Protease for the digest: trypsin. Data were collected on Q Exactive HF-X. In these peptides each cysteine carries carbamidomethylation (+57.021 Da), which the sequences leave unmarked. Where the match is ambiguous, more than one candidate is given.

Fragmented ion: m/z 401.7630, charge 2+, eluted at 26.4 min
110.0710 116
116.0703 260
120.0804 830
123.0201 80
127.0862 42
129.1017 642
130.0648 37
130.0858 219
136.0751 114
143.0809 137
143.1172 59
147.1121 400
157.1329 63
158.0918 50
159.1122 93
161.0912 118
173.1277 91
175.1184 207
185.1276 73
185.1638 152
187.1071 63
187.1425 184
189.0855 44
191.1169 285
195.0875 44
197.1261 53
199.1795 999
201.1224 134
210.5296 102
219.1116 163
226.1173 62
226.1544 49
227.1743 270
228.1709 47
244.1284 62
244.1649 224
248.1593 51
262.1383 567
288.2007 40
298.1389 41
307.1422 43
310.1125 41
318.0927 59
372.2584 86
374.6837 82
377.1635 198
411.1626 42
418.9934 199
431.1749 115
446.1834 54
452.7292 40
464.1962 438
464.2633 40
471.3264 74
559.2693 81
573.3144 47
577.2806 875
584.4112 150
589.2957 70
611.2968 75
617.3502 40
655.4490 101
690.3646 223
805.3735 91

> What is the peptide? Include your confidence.
#1 FALVKPK, probability 99%

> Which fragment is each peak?
Imm-F at 120.0804, y1-H2O at 129.1017, y1-NH3 at 130.0858, y1 at 147.1121, a2 at 191.1169, b2 at 219.1116, y2-H2O at 226.1544, y2 at 244.1649, y3 at 372.2584, y4 at 471.3264, y5 at 584.4112, y6 at 655.4490

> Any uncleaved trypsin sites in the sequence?
It has none.

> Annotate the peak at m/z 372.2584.
The signal at m/z 372.2584 corresponds to y3, namely the last 3 residues (KPK), charge 1+.

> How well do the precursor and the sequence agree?
The m/z should be 401.7629 in theory, so the error is +0.2 ppm.